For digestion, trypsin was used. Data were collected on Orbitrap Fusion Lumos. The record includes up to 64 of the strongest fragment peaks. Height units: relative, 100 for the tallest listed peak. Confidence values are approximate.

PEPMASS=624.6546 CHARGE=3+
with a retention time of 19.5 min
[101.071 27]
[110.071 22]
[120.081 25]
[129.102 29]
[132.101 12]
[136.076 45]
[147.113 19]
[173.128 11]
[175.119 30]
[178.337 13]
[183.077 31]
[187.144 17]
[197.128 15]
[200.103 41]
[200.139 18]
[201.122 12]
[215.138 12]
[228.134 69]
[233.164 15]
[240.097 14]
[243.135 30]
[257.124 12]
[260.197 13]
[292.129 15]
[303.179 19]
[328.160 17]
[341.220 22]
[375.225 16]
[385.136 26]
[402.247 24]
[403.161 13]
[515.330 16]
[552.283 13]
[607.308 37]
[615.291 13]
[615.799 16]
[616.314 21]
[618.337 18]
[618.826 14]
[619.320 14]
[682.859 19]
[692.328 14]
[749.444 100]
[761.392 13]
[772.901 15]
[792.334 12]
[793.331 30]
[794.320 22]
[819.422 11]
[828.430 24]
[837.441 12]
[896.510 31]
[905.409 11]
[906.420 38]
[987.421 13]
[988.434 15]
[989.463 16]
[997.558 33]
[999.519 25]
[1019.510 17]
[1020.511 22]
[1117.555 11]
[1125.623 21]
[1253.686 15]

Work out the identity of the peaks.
{"immonium Q": 101.07, "immonium H": 110.07, "immonium F": 120.08, "immonium Y": 136.08, "y1": 175.12, "b2-17": 183.08, "b2": 200.10, "int LN-28": 200.14, "int LN": 228.13, "int QQ": 257.12, "int QY": 292.13, "b3": 328.16, "int ILN": 341.22, "y6^2": 375.23, "y3": 402.25, "y4": 515.33, "y10-18^2": 618.34, "y10-17^2": 618.83, "y11-17^2": 682.86, "y6": 749.44, "y12^2": 772.90, "y7": 896.51, "y8": 997.56, "y9": 1125.62, "y10": 1253.69}

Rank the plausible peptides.
- AQQYQQQTFPHILNR - 99%

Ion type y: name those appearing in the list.
y1, y3, y4, y6, y7, y8, y9, y10 and y12.

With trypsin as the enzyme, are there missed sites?
The peptide contains none.

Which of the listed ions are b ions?
b2 and b3.

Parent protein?
Membrane-bound lytic murein transglycosylase A (mltA, Q9KPQ4), residues 25 to 39.